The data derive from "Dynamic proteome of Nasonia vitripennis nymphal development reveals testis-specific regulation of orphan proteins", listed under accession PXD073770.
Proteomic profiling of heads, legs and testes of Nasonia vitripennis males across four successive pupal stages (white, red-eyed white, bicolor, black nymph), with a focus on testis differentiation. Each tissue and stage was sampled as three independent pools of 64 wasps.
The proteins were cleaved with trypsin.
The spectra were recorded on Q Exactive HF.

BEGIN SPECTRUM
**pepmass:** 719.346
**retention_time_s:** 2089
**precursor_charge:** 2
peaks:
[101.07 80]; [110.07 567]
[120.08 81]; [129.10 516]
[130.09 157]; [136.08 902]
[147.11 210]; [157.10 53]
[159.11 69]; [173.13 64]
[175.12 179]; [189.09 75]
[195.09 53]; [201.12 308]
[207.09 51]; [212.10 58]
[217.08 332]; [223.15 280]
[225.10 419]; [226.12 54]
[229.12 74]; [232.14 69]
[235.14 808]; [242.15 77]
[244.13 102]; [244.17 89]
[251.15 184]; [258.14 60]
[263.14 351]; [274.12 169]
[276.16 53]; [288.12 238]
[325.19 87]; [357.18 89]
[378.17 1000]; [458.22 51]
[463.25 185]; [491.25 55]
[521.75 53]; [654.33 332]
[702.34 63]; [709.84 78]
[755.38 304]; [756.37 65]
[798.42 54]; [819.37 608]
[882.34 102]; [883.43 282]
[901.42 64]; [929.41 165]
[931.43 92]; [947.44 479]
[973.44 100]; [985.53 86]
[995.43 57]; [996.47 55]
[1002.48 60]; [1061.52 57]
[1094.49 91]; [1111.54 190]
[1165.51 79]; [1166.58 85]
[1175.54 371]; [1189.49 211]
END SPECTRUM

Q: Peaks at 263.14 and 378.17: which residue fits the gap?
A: Peak-to-peak difference 115.03; matches aspartate (D), residue mass 115.03.

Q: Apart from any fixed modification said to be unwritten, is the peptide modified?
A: Yes. What should be reported: oxidation on M10.

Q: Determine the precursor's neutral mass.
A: Result 1436.677 Da; calc: (m/z − 1.00728) × 2.

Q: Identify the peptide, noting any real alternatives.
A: YVDIQTPNQM(ox)GR (confident)

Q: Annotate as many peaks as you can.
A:
m/z 101.07: immonium Q
m/z 136.08: immonium Y
m/z 175.12: y1
m/z 201.12: internal-DI-28
m/z 212.10: internal-PN
m/z 229.12: internal-DI
m/z 232.14: y2
m/z 235.14: a2
m/z 242.15: internal-IQ
m/z 263.14: b2
m/z 357.18: internal-DIQ
m/z 378.17: b3
m/z 458.22: internal-DIQT
m/z 463.25: a4
m/z 491.25: b4
m/z 521.75: y9-18(2+)
m/z 654.33: y6-64
m/z 702.34: b6-18
m/z 819.37: y7
m/z 883.43: y8-64
m/z 947.44: y8
m/z 1111.54: y10-64
m/z 1175.54: y10

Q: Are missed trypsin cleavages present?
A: Zero.

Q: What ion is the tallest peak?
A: m/z 378.17 is identified as b3, representing the first 3 residues (YVD), charge 1+.

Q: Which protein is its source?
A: Calpain-A (100119123, A0A7M7J1S0), residues 322 to 333.